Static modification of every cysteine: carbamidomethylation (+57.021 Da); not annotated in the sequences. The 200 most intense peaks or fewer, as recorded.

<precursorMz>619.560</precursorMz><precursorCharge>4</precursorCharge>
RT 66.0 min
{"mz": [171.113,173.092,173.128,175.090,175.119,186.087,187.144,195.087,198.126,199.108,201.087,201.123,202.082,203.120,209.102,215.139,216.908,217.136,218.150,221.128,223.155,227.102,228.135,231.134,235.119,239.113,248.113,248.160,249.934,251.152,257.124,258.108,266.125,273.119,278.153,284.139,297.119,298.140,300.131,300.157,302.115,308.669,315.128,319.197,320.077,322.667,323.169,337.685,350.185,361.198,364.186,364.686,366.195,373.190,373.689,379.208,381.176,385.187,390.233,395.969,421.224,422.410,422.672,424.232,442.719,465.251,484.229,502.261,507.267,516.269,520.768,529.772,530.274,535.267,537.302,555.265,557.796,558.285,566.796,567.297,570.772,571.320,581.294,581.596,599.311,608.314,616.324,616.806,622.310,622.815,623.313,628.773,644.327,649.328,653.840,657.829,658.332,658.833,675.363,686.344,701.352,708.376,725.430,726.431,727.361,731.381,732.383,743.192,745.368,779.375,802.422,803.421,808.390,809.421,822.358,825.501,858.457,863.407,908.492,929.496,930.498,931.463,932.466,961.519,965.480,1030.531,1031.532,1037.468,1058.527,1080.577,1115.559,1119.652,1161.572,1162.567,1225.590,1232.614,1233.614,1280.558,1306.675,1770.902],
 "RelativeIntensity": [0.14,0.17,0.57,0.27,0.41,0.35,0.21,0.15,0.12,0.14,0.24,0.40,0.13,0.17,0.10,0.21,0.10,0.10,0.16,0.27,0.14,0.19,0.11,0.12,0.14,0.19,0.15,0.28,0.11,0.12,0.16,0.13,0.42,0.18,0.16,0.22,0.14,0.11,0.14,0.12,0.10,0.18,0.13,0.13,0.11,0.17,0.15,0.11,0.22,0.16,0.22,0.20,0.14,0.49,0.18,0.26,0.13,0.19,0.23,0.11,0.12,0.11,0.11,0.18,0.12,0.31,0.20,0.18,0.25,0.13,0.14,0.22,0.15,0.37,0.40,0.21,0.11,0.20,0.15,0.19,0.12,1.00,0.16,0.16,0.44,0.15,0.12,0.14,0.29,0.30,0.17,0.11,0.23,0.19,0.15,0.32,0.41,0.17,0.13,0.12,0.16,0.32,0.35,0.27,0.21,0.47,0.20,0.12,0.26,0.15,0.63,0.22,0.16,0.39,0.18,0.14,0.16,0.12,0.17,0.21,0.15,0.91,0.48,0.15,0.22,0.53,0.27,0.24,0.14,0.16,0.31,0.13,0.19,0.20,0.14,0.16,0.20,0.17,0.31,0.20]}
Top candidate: AGHLQHTIAEGQAMVEAGHFAATK (confidence 99%)
Monoisotopic mass: 2474.2125 Da | Explained intensity: 52% | Bond coverage: 20 of 23 | Measured neutral mass: 2474.211 Da | Stretches of unproven order: A1-H3, T23-K24
Annotation: 173.092 -> int(AT), 186.087 -> int(GQ), 187.144 -> int(TI-CO), 195.087 -> int(GH), 201.087 -> int(AE), 215.139 -> int(TI), 223.155 -> int(HL-CO), 231.134 -> y2-NH3, 239.113 -> int(HT), 248.113 -> b3-H2O, 248.160 -> y2, 251.152 -> int(HL), 257.124 -> int(GQA), 258.108 -> int(AEG), 266.125 -> b3, 297.119 -> int(EGQ-H2O), 300.157 -> int(VEA), 315.128 -> int(EGQ), 319.197 -> y3, 322.667 -> b6 2+, 337.685 -> y6 2+, 361.198 -> b4-H2O, 364.186 -> b7-H2O 2+, 364.686 -> b7-H2O 2+ isotope, 366.195 -> y7 2+, 373.190 -> b7 2+, 373.689 -> b7 2+ isotope, 379.208 -> b4, 390.233 -> y4, 421.224 -> b8-NH3 2+, 465.251 -> b9 2+, 507.267 -> b5, 516.269 -> int(HLQH), 520.768 -> b10-H2O 2+, 529.772 -> b10 2+, 530.274 -> b10 2+ isotope, 537.302 -> y5, 558.285 -> b11 2+, 581.294 -> y11 2+, 616.806 -> y12 2+, 622.310 -> b12 2+, 622.815 -> b12 2+ isotope, 623.313 -> b12 2+ 2nd isotope, 644.327 -> b6, 657.829 -> b13 2+, 658.332 -> b13 2+ isotope, 658.833 -> b13 2+ 2nd isotope, 727.361 -> b7-H2O, 731.381 -> y7, 732.383 -> y7 isotope, 745.368 -> b7, 802.422 -> y8, 803.421 -> y8 isotope, 858.457 -> b8, 929.496 -> b9, 930.498 -> b9 isotope, 931.463 -> y9, 932.466 -> y9 isotope, 1030.531 -> y10, 1031.532 -> y10 isotope, 1058.527 -> b10, 1115.559 -> b11, 1161.572 -> y11, 1162.567 -> y11 isotope, 1232.614 -> y12, 1233.614 -> y12 isotope

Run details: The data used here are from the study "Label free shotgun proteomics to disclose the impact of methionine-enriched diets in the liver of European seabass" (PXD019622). Species sampled: Dicentrarchus labrax. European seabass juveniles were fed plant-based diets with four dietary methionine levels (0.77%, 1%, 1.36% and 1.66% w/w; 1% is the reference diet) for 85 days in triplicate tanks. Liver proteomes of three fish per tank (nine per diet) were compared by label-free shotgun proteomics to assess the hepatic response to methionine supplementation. Sample details: material: liver; time: 85 days of feeding. Digestion protease: trypsin. Measured on Q Exactive.